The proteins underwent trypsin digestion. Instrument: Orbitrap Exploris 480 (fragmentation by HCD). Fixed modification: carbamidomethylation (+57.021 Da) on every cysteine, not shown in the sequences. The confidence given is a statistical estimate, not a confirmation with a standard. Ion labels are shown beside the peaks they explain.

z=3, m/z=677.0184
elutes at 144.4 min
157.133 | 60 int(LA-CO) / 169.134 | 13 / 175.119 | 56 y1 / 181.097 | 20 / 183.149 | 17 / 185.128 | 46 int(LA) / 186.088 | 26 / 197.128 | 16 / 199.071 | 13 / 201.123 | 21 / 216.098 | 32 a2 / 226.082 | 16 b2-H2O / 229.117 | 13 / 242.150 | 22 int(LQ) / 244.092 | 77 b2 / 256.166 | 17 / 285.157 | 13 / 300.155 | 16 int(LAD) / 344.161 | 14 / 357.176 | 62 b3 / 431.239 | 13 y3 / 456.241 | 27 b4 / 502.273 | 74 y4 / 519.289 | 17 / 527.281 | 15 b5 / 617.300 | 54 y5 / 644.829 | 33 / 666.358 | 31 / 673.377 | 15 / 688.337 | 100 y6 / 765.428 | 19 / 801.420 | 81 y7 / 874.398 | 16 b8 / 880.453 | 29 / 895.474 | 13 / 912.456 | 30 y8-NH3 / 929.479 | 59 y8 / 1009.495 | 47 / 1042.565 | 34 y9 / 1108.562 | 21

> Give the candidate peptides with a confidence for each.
{"NELVAMDTLLQLADAQQR": "high, 99%"}